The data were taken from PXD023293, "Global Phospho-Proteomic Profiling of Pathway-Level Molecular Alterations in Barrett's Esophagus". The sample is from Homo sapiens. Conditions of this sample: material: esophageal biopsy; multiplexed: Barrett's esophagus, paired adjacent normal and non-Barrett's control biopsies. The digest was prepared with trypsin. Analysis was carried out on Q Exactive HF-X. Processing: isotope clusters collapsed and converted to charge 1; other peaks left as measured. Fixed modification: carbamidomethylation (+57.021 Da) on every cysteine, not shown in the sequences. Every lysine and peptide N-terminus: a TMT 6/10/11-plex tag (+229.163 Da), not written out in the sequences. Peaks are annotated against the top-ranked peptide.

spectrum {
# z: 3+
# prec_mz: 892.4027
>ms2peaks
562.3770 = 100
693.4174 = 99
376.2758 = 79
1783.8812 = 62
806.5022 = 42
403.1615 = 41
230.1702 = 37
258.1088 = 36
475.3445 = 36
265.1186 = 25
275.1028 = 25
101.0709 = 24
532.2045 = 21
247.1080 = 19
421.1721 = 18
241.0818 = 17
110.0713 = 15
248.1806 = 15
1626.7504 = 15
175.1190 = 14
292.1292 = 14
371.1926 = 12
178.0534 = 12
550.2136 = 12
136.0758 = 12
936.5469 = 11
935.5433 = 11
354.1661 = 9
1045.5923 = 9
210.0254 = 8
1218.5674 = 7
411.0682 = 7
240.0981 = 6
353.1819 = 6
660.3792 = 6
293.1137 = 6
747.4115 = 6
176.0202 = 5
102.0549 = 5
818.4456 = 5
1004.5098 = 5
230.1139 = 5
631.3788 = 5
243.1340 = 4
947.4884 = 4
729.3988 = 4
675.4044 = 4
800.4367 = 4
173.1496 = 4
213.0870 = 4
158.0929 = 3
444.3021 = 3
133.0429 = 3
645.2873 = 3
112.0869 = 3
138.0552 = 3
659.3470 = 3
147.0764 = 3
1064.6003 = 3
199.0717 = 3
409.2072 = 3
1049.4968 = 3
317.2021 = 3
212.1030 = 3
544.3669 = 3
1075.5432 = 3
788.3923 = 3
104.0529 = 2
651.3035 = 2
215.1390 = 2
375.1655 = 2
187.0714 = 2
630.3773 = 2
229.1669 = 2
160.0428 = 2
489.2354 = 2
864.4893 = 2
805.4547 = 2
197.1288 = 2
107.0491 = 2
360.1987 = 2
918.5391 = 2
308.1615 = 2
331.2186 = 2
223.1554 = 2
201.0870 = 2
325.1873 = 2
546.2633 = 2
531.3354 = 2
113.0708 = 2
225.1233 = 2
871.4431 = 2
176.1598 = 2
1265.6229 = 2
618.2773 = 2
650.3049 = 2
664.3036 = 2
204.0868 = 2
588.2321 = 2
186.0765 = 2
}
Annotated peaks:
* 376.28 = y1
* 331.22 = b1
* 444.30 = b2
* 531.34 = b3
* 660.38 = b4
* 747.41 = b5
* 729.40 = b5-H2O
* 101.07 = immonium Q
* 102.05 = immonium E
* 104.05 = immonium M
* 110.07 = immonium H
* 133.04 = immonium C(cam)
* 230.17 = tag ion
Candidate: TISESSSCPSCGQTCHM[+15.9949]SGK
Confidence in the match: 90%
Modified residues: oxidation on M17 | Monoisotopic mass: 2674.1861 Da | Mass error: +0.1 ppm | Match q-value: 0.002 | Source protein: Proline-rich protein 11 (PRR11, Q96HE9) | Residues: 135-154 | Taxon: Homo sapiens | Residues the ladder does not order: S6-G19